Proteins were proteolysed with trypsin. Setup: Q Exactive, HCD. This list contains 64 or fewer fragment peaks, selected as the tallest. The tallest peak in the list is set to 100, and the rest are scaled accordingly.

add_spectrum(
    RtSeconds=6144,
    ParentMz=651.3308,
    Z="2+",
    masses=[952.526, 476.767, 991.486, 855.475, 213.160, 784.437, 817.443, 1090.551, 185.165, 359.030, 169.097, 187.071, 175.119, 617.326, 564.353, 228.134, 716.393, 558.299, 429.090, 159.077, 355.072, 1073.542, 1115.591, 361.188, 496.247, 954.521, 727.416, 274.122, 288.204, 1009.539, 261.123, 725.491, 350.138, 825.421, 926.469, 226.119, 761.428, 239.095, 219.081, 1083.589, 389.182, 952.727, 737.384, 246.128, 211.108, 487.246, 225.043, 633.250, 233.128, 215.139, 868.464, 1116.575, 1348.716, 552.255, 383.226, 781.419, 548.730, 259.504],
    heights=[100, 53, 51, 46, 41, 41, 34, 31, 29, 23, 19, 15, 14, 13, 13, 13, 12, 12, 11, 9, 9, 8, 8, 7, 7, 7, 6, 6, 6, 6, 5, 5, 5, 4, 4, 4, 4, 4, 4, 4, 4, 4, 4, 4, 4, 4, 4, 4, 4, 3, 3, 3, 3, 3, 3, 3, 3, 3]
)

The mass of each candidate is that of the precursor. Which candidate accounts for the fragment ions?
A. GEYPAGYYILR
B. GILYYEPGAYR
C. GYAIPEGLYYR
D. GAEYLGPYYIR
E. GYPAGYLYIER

Choose A, GEYPAGYYILR.

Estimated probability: 0.99
Identified fragments:
175.119 → y1
288.204 → y2
564.353 → y4
727.416 → y5
784.437 → y6
855.475 → y7
952.526 → y8
476.767 → y8++
1115.591 → y9
558.299 → y9++
187.071 → b2
350.138 → b3
159.077 → a2
169.097 → internal-PA
226.119 → internal-PAG
233.128 → internal-YP-CO
261.123 → internal-YP
389.182 → internal-YPAG